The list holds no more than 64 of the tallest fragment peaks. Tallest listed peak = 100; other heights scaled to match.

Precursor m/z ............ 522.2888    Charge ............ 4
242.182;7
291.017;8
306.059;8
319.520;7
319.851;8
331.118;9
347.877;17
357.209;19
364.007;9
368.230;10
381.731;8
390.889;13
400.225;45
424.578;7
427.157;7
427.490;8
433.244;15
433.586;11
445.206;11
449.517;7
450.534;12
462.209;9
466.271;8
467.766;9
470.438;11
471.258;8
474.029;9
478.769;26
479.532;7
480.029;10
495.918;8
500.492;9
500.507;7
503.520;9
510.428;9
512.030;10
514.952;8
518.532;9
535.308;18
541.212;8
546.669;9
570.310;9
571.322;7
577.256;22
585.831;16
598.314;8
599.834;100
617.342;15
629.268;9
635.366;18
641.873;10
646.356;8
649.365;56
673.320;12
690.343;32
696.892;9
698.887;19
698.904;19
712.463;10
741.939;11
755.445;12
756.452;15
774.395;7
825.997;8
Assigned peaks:
577.256  y5
690.343  y6
381.731  b6(2+)
478.769  b8(2+)
319.520  b8(3+)
535.308  b9(2+)
357.209  b9(3+)
599.834  b10(2+)
400.225  b10(3+)
649.365  b11(2+)
433.244  b11(3+)
698.904  b12(2+)
466.271  b12(3+)
755.445  b13(2+)
546.669  b14(3+)
673.320  y6-17
445.206  internal KNDS
471.258  internal IKND
319.851  b8(3+) M+1
Leading candidate: RAQLRHHGLEVVIKNDSN
Confidence: 90%
Modifications: none
Elemental formula: C88H148N32O27
Theoretical neutral mass: 2085.1192 Da
Error: +3.3 ppm
Intensity explained: 49%
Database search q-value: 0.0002
Protein: Upstream stimulatory factor 1 (Usf1, Q61069)
Position in protein: 293-310

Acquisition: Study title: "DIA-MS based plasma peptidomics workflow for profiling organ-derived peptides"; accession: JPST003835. Sample organism: Mus musculus. The sample: material: cerebellum; extract: endogenous peptide extract. Data were acquired on peptides that had not been treated with a protease. The spectra were recorded on timsTOF HT.